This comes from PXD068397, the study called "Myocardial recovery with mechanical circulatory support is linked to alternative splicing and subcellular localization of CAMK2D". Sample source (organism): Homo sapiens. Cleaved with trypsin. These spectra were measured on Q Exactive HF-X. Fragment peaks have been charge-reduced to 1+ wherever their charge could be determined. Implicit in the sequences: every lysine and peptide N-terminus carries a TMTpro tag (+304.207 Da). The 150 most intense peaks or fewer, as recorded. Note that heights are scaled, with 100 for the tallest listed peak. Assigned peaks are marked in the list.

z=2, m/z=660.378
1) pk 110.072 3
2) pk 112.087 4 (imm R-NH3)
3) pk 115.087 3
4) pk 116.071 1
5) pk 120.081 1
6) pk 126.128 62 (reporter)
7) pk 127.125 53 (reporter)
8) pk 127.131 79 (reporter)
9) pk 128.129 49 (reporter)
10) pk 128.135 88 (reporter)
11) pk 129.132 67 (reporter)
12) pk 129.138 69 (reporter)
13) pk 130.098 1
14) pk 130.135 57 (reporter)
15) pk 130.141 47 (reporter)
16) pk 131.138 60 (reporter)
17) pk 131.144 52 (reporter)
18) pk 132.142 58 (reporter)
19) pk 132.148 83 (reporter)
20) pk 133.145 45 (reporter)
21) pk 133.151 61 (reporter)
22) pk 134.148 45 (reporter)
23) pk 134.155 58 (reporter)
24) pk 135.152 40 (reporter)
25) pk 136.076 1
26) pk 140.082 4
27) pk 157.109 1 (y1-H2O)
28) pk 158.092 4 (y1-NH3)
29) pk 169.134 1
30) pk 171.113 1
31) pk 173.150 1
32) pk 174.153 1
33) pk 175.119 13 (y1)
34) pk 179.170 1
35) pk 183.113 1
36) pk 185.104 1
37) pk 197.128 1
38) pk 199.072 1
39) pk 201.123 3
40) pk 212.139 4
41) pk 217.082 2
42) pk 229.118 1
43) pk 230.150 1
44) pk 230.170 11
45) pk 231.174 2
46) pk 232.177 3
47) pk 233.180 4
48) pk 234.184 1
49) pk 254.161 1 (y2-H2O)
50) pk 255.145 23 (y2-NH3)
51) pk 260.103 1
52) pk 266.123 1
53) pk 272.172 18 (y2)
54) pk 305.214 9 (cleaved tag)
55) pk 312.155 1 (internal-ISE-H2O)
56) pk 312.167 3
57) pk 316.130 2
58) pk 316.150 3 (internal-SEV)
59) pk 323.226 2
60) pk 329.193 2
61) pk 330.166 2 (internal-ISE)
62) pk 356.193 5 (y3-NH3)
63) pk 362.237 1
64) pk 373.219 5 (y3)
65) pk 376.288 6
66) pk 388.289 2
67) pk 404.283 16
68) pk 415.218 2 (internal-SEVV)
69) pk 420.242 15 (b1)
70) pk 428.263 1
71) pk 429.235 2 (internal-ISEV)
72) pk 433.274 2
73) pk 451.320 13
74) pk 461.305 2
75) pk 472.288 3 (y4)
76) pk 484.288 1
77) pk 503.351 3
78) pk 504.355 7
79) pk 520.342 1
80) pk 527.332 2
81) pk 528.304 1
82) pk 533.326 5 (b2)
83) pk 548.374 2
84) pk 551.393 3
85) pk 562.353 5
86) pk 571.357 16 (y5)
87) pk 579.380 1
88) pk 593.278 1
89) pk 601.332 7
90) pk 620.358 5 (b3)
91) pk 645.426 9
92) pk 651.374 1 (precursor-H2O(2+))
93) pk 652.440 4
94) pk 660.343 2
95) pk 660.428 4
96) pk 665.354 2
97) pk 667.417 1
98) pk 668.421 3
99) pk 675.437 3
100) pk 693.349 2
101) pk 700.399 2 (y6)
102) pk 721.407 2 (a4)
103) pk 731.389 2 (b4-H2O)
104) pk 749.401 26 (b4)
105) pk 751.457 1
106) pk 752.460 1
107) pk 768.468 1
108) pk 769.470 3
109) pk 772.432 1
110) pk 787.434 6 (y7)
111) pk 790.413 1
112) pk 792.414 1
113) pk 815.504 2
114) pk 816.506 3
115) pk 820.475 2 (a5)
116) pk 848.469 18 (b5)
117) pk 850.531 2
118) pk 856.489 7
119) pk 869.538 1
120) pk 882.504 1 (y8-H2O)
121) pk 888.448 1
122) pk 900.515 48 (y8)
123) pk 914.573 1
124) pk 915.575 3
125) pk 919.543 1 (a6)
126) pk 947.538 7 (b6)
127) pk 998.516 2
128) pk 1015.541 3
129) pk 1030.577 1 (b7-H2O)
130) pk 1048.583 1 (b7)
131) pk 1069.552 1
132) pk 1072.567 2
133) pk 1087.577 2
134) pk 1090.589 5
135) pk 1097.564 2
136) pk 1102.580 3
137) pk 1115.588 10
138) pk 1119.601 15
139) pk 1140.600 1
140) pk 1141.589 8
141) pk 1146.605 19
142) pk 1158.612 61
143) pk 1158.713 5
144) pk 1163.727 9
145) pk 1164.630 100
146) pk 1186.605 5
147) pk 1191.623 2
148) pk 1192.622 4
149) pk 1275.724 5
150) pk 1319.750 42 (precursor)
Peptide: DISEVVTPR - confident
Formula: C51[13C]7H99N13[15N]2O19 | Intensity explained: 75% | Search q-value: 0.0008 | Species: Homo sapiens | Observed mass: 1318.741 Da | Residues the ladder does not order: none